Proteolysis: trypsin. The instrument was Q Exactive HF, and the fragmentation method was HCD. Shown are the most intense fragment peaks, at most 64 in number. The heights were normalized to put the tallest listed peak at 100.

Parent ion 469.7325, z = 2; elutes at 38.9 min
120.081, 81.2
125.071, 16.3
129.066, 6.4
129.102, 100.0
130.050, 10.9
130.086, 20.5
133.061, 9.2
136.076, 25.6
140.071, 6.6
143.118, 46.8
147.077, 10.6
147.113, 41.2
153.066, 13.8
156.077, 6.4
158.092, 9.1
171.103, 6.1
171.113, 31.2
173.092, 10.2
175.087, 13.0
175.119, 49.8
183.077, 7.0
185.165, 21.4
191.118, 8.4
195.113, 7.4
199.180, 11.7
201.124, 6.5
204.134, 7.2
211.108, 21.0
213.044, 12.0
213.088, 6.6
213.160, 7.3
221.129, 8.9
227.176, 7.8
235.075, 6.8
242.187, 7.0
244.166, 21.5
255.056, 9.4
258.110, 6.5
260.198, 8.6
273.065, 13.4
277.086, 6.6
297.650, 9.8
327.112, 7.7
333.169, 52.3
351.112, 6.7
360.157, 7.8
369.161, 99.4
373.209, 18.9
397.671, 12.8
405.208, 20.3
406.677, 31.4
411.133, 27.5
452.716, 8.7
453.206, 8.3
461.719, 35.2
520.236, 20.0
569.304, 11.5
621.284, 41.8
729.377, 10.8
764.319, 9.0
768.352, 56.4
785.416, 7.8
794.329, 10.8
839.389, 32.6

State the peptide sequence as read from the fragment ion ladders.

Precursor (2+) at m/z 469.7325: neutral mass 937.450 Da.

The y-ion series, read from the C-terminus, with a start of 19.018 (water plus a proton):
y1 175.119: +156.101 = R
y3 405.208: +230.089 = possibly E + T, or M + V
y4 520.236: +115.028 = D
y5 621.284: +101.048 = T
y6 768.352: +147.068 = F
y7 839.389: +71.037 = A
From the last y ion to the intact peptide (MH+): 99.07 = V

The steps fix VAFTD[230.089 Da]R, where a mass stands for residues that they leave open.

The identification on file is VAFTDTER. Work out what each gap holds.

TE accounts for the 230.089 gap (calc. 230.090).
Total: 937.451 Da calculated, 937.450 Da from the precursor.

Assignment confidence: high
Peak annotations: [(120.081, "immonium F"), (143.118, "a_2"), (158.092, "y_1-NH3"), (171.113, "b_2"), (175.119, "y_1"), (405.208, "y_3"), (520.236, "y_4"), (621.284, "y_5"), (768.352, "y_6"), (839.389, "y_7")]